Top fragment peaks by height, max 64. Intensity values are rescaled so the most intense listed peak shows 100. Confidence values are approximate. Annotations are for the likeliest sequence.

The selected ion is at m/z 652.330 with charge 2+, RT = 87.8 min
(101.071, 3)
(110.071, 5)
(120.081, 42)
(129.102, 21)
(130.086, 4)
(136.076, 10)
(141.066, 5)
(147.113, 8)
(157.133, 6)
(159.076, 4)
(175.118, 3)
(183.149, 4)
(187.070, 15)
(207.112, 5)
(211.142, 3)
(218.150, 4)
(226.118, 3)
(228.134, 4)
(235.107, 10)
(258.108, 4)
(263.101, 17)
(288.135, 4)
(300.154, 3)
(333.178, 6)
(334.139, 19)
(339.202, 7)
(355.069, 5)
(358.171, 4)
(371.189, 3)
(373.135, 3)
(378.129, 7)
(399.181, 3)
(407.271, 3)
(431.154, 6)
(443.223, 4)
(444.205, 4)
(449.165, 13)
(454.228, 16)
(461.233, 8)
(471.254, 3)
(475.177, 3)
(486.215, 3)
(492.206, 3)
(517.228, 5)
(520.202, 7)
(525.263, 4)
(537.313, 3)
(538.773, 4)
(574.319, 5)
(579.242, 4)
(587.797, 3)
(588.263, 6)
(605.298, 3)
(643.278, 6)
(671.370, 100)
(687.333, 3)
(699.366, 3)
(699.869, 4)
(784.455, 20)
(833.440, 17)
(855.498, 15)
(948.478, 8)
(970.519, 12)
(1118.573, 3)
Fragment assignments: y1 147.11 | y2 218.15 | y3 333.18 | y4 461.23 | y5 574.32 | y6 671.37 | y7 784.46 | y8 855.50 | y9 970.52 | b2 187.07 | b3 334.14 | b4 449.17 | b5 520.20 | y1-H2O 129.10 | y1-NH3 130.09 | y4-H2O 443.22 | y4-NH3 444.21 | b4-H2O 431.15 | a2 159.08 | a5 492.21 | int LP-CO 183.15 | int LP 211.14 | int DF-CO 235.11 | int DF 263.10 | int DAL 300.15 | int PIQ 339.20 | int DFD 378.13 | int PIQD 454.23 | int PIQDA 525.26 | immonium Q 101.07 | immonium F 120.08
Top hit: ADFDALPIQDAK
Confidence in the match: confident
Formula: C58H90N14O20 | Theoretical neutral mass: 1302.6456 Da | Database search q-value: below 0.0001 | From protein: Amidohydrolase (BATR1942_02665, A0ABN3Z694) | Protein positions: 82-93 | Neutral mass: 1302.645 Da

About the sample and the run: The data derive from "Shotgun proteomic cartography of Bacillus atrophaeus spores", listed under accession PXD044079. The origin of the sample is Bacillus atrophaeus ATCC 9372. Sample conditions: strain: ATCC 9372; material: spores; extract: SDS-PAGE single band, trypsin digest. Digestion protease: trypsin. Instrument of acquisition: Q Exactive HF.